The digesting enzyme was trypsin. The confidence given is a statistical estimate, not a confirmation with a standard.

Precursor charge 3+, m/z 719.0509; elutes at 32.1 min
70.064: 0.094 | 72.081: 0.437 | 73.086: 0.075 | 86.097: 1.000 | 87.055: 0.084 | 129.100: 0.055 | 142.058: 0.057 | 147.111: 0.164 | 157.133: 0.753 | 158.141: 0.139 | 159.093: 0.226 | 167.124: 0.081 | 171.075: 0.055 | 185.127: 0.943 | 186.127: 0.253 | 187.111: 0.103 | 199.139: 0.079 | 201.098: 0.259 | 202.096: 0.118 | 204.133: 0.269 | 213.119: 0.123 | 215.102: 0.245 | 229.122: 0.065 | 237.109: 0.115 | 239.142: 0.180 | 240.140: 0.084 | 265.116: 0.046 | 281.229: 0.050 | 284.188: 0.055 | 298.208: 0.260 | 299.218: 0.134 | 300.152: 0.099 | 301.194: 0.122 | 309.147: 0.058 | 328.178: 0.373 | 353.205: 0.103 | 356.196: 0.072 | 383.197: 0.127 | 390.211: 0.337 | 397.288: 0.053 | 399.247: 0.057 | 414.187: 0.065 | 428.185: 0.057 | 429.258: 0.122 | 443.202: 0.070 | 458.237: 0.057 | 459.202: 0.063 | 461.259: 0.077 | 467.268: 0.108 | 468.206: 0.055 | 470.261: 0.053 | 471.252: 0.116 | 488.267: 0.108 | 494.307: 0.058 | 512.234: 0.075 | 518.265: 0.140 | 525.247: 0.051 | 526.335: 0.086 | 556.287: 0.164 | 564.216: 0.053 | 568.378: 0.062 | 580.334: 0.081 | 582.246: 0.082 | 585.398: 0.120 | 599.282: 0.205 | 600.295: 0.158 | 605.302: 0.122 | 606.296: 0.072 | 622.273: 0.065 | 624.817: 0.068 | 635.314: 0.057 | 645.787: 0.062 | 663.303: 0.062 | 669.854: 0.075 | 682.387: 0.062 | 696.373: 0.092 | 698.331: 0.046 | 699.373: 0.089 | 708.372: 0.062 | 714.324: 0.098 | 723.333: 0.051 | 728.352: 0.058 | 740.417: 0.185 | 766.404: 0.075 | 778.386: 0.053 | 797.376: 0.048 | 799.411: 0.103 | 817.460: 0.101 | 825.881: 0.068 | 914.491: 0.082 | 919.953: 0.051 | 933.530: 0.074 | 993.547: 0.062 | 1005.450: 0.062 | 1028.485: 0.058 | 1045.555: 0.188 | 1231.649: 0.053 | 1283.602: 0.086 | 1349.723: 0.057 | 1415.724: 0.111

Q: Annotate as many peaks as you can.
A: 70.06 is imm(P) | 72.08 is imm(V) | 73.09 is imm(V) iso1 | 86.10 is imm(L/I) | 87.06 is imm(N) | 129.10 is y1-H2O | 147.11 is y1 | 157.13 is a2 | 159.09 is imm(W) | 167.12 is b2-H2O | 185.13 is b2 | 186.13 is y2-H2O | 187.11 is y2-NH3 | 204.13 is y2 | 215.10 is int VD | 229.12 is int DL | 298.21 is b3 | 390.21 is y3 | 397.29 is b4 | 461.26 is y4 | 494.31 is b5-H2O | 518.27 is y5 | 599.28 is int PSSVNN | 600.30 is int PSSVNN iso1 | 605.30 is y6 | 606.30 is y6 iso1 | 699.37 is y14-H2O²⁺ | 708.37 is y14²⁺ | 740.42 is b7 | 817.46 is y8 | 914.49 is y9-NH3 | 993.55 is b10-H2O | 1028.49 is y10-NH3 | 1045.56 is y10 | 1231.65 is y12 | 1415.72 is y14

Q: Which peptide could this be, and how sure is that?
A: AILVDLDPSSVNNVLSGAWGK [0.99]

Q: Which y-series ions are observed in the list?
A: y1, y2, y3, y4, y5, y6, y8, y10, y12 and y14.

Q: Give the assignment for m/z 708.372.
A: m/z: 708.372 | Ion: y14²⁺ | Description: the last 14 residues (PSSVNNVLSGAWGK), charge 2+

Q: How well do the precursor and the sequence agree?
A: The error is -0.6 ppm, given a calculated m/z of 719.0513.